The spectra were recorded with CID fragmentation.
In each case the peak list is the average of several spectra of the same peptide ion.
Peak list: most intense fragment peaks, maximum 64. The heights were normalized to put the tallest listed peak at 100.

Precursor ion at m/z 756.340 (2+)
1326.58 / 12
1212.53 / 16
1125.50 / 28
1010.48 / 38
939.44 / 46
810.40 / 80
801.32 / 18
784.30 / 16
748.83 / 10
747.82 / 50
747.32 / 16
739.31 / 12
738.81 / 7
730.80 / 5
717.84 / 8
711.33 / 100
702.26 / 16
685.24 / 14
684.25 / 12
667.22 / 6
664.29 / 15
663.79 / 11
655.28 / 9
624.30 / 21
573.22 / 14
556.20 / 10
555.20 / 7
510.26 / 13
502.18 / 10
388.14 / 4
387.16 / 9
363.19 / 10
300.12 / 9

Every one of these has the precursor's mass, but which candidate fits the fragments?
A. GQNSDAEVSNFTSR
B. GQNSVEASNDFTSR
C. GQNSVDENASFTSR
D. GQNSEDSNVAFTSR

It is A, GQNSDAEVSNFTSR.

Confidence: near certain
Peak labels: y6 = 711.33, y7 = 810.40, prec-NH3++ = 747.82, y8 = 939.44, y9 = 1010.48, y10 = 1125.50, y5 = 624.30, b8 = 801.32, b7 = 702.26, y11 = 1212.53, b8-NH3 = 784.30, prec-H2O++ = 747.32, y12++ iso1 = 664.29, b6 = 573.22, b7-NH3 = 685.24, y4 = 510.26, y12 = 1326.58, b7-H2O = 684.25, y12++ = 663.79, b6-NH3 = 556.20, y3 = 363.19, b5 = 502.18, b3 = 300.12, b4 = 387.16, y12-NH3++ = 655.28, b6-H2O = 555.20, NSDA internal = 388.14